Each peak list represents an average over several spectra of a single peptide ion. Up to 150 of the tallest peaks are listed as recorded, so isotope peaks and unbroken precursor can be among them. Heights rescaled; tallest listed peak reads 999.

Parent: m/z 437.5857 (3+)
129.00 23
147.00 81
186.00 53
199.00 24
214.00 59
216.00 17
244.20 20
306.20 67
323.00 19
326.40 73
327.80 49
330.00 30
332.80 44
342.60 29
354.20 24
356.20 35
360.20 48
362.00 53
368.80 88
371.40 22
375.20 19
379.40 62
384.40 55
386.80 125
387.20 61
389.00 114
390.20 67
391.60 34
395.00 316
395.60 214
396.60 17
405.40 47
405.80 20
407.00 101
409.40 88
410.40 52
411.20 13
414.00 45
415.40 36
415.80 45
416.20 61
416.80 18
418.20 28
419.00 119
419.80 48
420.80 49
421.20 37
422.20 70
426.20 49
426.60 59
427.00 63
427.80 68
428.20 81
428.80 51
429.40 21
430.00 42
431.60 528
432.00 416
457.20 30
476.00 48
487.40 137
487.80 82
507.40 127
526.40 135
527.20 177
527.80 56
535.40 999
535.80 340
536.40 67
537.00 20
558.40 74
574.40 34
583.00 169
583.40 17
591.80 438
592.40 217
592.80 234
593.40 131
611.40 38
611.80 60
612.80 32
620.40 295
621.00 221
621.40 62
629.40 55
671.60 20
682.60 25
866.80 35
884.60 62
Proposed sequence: AGIGKPSAATNPVK 0.99
Mods: none; Chemical formula: C57H99N17O18; Cleavages seen: 8 of 13; Order not shown by the fragments: G4-K5, P6-A8, N11-V13
Peak identities: 147.00 y1, 457.20 y4, 558.40 y5, 629.40 y6, 884.60 y9, 535.40 y11++, 591.80 y12++, 620.40 y13++, 428.20 b10++, 526.40 y11-H2O++, 409.40 b5-H2O, 419.00 b10-H2O++, 583.00 b13++ or y12-H2O++, 431.60 parent-H2O+++

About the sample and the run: The sample was obtained from Danio rerio. Peptide fragmentation: CID. The fragment scans are low resolution (about ±0.5 m/z).